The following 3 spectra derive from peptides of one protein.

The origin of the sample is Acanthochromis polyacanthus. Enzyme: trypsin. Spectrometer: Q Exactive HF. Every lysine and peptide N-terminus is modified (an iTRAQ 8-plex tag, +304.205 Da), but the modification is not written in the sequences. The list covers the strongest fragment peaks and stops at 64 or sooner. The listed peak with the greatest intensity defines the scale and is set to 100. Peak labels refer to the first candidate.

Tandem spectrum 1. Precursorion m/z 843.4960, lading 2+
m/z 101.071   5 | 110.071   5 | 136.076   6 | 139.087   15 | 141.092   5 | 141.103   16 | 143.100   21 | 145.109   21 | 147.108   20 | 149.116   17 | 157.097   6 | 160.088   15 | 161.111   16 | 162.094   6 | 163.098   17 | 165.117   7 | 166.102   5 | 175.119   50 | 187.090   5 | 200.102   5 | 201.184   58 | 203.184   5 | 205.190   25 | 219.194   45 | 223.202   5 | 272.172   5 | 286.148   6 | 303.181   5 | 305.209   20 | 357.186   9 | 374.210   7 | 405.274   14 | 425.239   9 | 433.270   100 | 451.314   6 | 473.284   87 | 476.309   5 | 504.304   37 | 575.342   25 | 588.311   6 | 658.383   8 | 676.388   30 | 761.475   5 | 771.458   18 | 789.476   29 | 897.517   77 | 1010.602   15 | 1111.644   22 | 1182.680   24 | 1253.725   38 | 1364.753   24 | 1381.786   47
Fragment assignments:
* 175.12 = y1
* 303.18 = y2
* 374.21 = y3
* 473.28 = y4
* 588.31 = y5
* 897.52 = y8
* 1010.60 = y9
* 1111.64 = y10
* 1182.68 = y11
* 1253.73 = y12
* 433.27 = b1
* 504.30 = b2
* 575.34 = b3
* 676.39 = b4
* 789.48 = b5
* 286.15 = y2-NH3
* 357.19 = y3-NH3
* 658.38 = b4-H2O
* 771.46 = b5-H2O
* 405.27 = a1
* 476.31 = a2
* 200.10 = int. AQ
* 425.24 = int. PVLD
* 101.07 = imm Q
Best hit: QAATIPVLDVAQR
Posterior probability: 0.99

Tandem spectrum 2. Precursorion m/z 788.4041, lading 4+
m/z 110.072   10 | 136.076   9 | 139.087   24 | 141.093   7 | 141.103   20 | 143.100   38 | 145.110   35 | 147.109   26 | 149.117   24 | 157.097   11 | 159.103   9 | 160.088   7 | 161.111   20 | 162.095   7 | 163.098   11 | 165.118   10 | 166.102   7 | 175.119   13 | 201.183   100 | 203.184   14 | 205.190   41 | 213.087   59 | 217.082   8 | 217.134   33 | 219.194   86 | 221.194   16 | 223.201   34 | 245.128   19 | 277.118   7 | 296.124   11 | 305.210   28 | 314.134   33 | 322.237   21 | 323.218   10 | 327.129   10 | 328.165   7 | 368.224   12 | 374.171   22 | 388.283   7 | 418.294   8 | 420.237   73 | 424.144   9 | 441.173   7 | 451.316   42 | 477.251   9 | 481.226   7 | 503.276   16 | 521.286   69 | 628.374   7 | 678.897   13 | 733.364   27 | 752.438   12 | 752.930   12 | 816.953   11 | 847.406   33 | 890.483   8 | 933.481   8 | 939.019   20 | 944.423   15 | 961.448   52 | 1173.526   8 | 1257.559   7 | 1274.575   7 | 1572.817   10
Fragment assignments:
* 451.32 = y1
* 628.37 = y5++
* 678.90 = y6++
* 752.44 = y7++
* 816.95 = y8++
* 890.48 = y9++
* 939.02 = y10++
* 420.24 = b1
* 521.29 = b2
* 733.36 = b4
* 847.41 = b5
* 961.45 = b6
* 1173.53 = b8
* 1274.58 = b9
* 503.28 = b2-H2O
* 944.42 = b6-NH3
* 1257.56 = b9-NH3
* 296.12 = int. TPD-H2O
* 314.13 = int. TPD
* 327.13 = int. PDN
* 374.17 = int. PFE
* 441.17 = int. PDNN
* 305.21 = tag ion
Best hit: DTPDNNPDTPFEFTEENKK
Posterior probability: 0.99

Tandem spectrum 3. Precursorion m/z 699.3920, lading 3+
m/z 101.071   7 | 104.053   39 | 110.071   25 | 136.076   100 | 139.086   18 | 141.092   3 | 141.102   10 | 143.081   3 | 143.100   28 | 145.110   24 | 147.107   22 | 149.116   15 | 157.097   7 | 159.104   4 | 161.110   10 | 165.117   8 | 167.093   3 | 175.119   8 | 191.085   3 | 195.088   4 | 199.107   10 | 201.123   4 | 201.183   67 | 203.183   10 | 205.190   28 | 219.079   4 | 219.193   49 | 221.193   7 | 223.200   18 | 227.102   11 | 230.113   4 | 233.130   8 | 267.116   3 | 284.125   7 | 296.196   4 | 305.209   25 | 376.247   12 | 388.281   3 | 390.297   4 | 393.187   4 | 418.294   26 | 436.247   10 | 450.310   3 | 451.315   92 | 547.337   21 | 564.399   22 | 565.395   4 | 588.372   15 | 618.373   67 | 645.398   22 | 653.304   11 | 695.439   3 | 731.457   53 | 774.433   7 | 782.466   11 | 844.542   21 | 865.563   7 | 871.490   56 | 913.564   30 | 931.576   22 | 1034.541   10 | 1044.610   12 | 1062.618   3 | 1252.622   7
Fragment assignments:
* 451.32 = y1
* 588.37 = y2
* 645.40 = y3
* 774.43 = y4
* 871.49 = y5
* 436.25 = y5++
* 1034.54 = y6
* 1252.62 = y8
* 418.29 = b1
* 547.34 = b2
* 618.37 = b3
* 731.46 = b4
* 844.54 = b5
* 931.58 = b6
* 1062.62 = b7
* 913.56 = b6-H2O
* 1044.61 = b7-H2O
* 390.30 = a1
* 167.09 = int. GH-CO
* 191.09 = int. SM-CO
* 195.09 = int. GH
* 199.11 = int. PE-CO
* 201.12 = int. IS
* 219.08 = int. SM
* 227.10 = int. PE
* 284.13 = int. PEG
* 104.05 = imm M
* 110.07 = imm H
* 136.08 = imm Y
* 305.21 = tag ion
Best hit: IEAIISMYPEGHK
Posterior probability: 0.99

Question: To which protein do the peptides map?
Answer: NADH dehydrogenase [ubiquinone] flavoprotein 2, mitochondrial (A0A3Q1G5B7).

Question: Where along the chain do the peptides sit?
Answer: DTPDNNPDTPFEFTEENKK (38-56), IEAIISMYPEGHK (58-70), QAATIPVLDVAQR (71-83).

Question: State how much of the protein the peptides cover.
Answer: 45 of the 244 residues, or 18%.